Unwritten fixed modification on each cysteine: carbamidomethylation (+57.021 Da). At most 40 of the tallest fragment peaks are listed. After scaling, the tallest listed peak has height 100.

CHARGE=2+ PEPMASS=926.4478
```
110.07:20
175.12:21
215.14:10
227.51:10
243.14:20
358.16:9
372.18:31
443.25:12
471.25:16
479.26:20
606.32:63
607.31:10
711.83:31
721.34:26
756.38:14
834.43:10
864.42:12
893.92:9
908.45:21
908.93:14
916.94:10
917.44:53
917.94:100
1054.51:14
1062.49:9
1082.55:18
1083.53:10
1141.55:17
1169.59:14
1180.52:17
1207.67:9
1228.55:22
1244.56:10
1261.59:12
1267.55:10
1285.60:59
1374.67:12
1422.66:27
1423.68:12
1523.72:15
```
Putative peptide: QSLTHGSSGYIN(+0.98)SSGSLR 98%
PTMs: deamidation on N12 | Molecular formula: C76H122N24O30 | Theoretical neutral mass: 1850.8759 Da | Error: +2.8 ppm | Matched intensity: 58% | Cleavages seen: 9 of 17 | Residues whose order the peaks leave open: Q1-L3, G6-S7, G9-Y10, S13-L17
Peak labels: 110.07 imm(H), 175.12 y(1), 606.32 y(6), 711.83 y(14)²⁺, 721.34 y(7), 834.43 y(8), 917.44 precursor-H2O²⁺, 917.94 precursor-NH3²⁺, 1054.51 y(10), 1141.55 y(11), 1228.55 b(12)-H2O, 1285.60 y(13), 1422.66 y(14), 1523.72 y(15)

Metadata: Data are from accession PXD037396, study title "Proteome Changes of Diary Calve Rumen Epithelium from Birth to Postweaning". In terms of species, the sample is from Bos taurus. Experimental condition: strain: Holstein; material: rumen epithelium. The sample was digested using trypsin. Acquisition: HCD on Q Exactive HF.